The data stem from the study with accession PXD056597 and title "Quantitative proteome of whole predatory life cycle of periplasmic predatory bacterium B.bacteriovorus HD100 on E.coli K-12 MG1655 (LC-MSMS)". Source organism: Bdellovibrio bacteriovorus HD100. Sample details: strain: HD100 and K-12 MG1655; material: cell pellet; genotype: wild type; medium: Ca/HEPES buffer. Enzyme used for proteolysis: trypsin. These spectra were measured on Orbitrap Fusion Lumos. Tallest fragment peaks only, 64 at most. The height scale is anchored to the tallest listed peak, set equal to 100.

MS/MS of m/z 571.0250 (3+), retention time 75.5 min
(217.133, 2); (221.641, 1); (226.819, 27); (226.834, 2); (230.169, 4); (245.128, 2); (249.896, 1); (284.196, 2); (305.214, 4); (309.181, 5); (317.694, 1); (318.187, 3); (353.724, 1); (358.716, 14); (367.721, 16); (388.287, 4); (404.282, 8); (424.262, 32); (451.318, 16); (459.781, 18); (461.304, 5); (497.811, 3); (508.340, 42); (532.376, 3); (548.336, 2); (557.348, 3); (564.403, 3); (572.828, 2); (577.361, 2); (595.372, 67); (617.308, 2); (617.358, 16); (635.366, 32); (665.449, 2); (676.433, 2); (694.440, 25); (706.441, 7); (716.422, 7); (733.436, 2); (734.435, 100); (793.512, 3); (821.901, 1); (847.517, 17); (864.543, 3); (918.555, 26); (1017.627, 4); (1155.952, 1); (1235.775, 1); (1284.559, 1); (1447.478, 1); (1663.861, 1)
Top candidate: (+304.21)-VSGSVIAVVSGK(+304.21), very high, 98%
Modified residues: a TMTpro tag on the N-terminus and a TMTpro tag on K12; Chemical formula: C64[13C]14H137N15[15N]4O22; Calculated monoisotopic mass: 1710.0537 Da; Error: -0.3 ppm; Backbone bonds with an ion: 10 of 11; Taxon: Bdellovibrio bacteriovorus; Stretches of unproven order: S2-G3
Ions assigned: 284.196 [VIA internal], 305.214 [tag ion], 404.282 [b_1], 424.262 [y_6-NH3++], 451.318 [y_1], 508.340 [y_2], 548.336 [b_3], 577.361 [y_3-H2O], 595.372 [y_3], 617.358 [b_4-H2O], 635.366 [b_4], 676.433 [y_4-H2O], 694.440 [y_4], 706.441 [a_5], 716.422 [b_5-H2O], 734.435 [b_5], 793.512 [y_5], 847.517 [b_6], 864.543 [y_6], 918.555 [b_7], 1017.627 [b_8]